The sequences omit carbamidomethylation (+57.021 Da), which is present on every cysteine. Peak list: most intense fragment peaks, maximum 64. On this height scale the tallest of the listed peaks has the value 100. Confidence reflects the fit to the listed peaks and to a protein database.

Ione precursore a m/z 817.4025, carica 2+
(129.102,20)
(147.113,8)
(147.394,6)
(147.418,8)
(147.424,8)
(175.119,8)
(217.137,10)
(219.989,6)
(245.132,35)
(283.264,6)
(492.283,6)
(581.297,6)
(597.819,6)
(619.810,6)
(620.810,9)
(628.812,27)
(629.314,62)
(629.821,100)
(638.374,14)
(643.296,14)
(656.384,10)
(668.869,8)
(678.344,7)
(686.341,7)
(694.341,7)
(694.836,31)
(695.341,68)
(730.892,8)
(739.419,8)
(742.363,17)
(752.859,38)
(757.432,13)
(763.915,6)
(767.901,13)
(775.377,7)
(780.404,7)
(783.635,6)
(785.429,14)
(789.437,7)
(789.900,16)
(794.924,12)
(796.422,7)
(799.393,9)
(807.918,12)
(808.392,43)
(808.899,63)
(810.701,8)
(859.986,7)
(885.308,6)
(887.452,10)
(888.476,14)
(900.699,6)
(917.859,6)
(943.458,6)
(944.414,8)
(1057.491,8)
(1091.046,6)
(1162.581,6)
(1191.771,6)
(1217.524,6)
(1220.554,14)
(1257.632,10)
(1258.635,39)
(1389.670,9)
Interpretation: LMMPSWMTPAQRGK, 0.99
Share of listed intensity explained: 47%
Neutral mass: 1632.790 Da
Order not shown by the fragments: L1-M2, S5-W6, P9-G13
Labelled peaks:
- 129.102: y1-H2O
- 147.113: y1
- 217.137: a2
- 245.132: b2
- 581.297: y10(2+)
- 620.810: y11-H2O(2+)
- 629.821: y11(2+)
- 656.384: y6
- 686.341: y12-H2O(2+)
- 695.341: y12(2+)
- 739.419: y7-H2O
- 757.432: y7
- 808.392: precursor-H2O(2+)
- 808.899: precursor-H2O(2+) isotope
- 888.476: y8
- 1258.635: y11
- 1389.670: y12

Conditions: Recorded for this sample: run type: standard. These are HCD spectra. Material: synthetic peptides.